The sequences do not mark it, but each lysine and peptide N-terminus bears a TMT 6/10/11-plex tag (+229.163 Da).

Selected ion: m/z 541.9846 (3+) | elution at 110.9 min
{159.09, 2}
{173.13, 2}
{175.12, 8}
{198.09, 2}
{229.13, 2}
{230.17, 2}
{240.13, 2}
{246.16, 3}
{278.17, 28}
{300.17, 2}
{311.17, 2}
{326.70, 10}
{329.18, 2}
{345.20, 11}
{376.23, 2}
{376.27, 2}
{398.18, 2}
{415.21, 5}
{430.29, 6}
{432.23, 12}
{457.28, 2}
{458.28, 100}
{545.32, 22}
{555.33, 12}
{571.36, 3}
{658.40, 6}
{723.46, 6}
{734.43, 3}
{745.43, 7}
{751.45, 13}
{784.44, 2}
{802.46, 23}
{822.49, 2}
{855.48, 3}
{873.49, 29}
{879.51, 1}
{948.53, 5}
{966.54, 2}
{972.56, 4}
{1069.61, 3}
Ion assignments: y1+ = 175.12; y2+ = 246.16; y3+ = 432.23; y4+ = 545.32; y5+ = 658.40; y6+ = 745.43; y7+ = 802.46; y8+ = 873.49; y9+ = 972.56; y10+ = 1069.61; b1+ = 345.20; b2+ = 458.28; b3+ = 555.33; b5+ = 751.45; b6+ = 822.49; b7+ = 879.51; b8+ = 966.54; y2-NH3+ = 229.13; y3-NH3+ = 415.21; y7-H2O+ = 784.44; y8-H2O+ = 855.48; b8-H2O+ = 948.53; a2+ = 430.29; a5+ = 723.46; int(IW) = 300.17; int(AGSI) = 329.18; immonium W = 159.09; intact tag = 230.17
Interpretation: DLPPVAGSIIWAR
Chance of being right: 0.99
Modifications: only the fixed ones
Molecular formula: C73[13C]4H123N18[15N]O19
Precursor error: -1.7 ppm
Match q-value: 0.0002
Neutral mass: 1622.932 Da

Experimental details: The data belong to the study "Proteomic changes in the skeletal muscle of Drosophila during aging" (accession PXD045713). The sample was obtained from Drosophila melanogaster. Sample details: run type: fraction series; strain: w1118; material: thorax (skeletal muscle), male; mixed conditions: age 1 week and 8 weeks; fraction: 1. Enzyme: trypsin. Spectra were acquired by HCD fragmentation; the instrument was Orbitrap Fusion.